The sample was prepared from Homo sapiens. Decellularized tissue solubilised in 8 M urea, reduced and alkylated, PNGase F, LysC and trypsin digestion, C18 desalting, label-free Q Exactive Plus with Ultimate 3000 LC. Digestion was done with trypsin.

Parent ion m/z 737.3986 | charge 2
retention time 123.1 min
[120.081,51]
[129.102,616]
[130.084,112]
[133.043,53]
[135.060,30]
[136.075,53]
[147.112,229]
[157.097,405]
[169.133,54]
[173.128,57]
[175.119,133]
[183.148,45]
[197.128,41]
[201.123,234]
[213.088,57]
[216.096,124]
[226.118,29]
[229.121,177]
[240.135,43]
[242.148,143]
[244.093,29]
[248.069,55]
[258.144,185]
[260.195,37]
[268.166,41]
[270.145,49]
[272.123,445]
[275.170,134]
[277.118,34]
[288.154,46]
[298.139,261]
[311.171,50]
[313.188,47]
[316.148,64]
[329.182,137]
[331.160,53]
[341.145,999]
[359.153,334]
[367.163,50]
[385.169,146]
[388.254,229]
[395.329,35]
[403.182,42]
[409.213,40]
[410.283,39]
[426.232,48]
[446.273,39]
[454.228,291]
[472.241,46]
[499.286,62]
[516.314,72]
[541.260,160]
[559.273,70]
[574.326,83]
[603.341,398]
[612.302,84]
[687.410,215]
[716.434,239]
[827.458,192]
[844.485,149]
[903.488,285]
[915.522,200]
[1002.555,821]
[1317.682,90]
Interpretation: (carb)-IDSLSAQLSQLQK 90%
Calculated monoisotopic mass: 1472.7835 Da | Error: -0.6 ppm | Share of listed intensity explained: 80% | Backbone bonds with an ion: 12 of 12 | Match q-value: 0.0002 | From protein: Prelamin-A/C (LMNA, P02545) | Order not fixed by the main ion series: none
Peak labels:
a1+	129.102
y1-NH3+	130.084
y1+	147.112
b1+	157.097
internal-SL-CO	173.128
internal-SL	201.123
internal-SQ	216.096
internal-QL	242.148
y2-NH3+	258.144
internal-SLS-H2O	270.145
b2+	272.123
y2+	275.170
internal-SLS	288.154
internal-DSL-H2O	298.139
internal-QLS-H2O	311.171
internal-AQL	313.188
internal-DSL	316.148
internal-QLS	329.182
a3+	331.160
b3-H2O+	341.145
b3+	359.153
y3+	388.254
internal-DSLS	403.182
b4-H2O+	454.228
b4+	472.241
y4-NH3+	499.286
y4+	516.314
b5-H2O+	541.260
b5+	559.273
y5+	603.341
b6-H2O+	612.302
y6+	716.434
y7-NH3+	827.458
y7+	844.485
y8+	915.522
y9+	1002.555
y12+	1317.682